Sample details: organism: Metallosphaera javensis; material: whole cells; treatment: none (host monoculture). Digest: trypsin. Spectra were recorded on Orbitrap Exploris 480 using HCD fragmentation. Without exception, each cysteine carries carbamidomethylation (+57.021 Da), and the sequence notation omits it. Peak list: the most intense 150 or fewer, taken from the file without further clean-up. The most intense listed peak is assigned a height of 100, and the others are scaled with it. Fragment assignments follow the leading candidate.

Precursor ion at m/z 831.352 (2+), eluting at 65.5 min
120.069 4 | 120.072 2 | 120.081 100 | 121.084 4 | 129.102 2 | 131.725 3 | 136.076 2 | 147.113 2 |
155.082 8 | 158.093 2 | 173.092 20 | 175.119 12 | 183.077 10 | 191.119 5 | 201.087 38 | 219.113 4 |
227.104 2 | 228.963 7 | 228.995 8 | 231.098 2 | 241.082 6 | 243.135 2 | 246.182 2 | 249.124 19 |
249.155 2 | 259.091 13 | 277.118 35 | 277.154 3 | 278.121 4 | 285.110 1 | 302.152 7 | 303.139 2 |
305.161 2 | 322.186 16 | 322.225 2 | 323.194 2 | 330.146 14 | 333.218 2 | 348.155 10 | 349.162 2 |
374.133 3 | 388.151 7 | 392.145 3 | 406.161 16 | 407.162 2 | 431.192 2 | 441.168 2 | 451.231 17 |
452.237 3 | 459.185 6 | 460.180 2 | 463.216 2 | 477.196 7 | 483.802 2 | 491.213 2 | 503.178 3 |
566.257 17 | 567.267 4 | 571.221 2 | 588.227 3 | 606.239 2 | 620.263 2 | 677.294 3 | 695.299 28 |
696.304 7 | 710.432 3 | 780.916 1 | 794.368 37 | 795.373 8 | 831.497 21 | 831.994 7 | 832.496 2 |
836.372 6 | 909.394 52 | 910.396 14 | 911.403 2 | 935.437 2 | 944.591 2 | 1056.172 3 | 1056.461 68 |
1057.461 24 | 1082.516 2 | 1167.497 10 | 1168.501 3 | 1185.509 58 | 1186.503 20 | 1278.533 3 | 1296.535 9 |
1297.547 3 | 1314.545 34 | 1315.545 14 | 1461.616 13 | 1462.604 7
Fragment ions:
175.119	y1
322.186	y2
451.231	y3
566.257	y4
695.299	y5
794.368	y6
909.394	y7
1056.461	y8
1185.509	y9
1314.545	y10
1461.616	y11
201.087	b2
348.155	b3
477.196	b4
606.239	b5
158.093	y1-NH3
305.161	y2-NH3
677.294	y5-H2O
1167.497	y9-H2O
1296.535	y10-H2O
183.077	b2-H2O
330.146	b3-H2O
459.185	b4-H2O
588.227	b5-H2O
173.092	a2
191.119	internal AF-CO
219.113	internal AF
231.098	internal EE-CO
241.082	internal EE-H2O
249.124	internal FE-CO
259.091	internal EE
277.118	internal FE
374.133	internal EFD-H2O
388.151	internal FEE-H2O
392.145	internal EFD
406.161	internal FEE
491.213	internal EFDV
120.081	imm. F
121.084	imm. F iso1
278.121	internal FE iso1
349.162	b3 iso1
407.162	internal FEE iso1
452.237	y3 iso1
696.304	y5 iso1
795.373	y6 iso1
910.396	y7 iso1
911.403	y7 iso2
1057.461	y8 iso1
1168.501	y9-H2O iso1
1186.503	y9 iso1
1297.547	y10-H2O iso1
1315.545	y10 iso1
First choice: EAFEEFDVEDQ(+0.98)FR
Probability: 0.99
Cleavages seen: 11 of 12
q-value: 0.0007
Order not shown by the fragments: E1-A2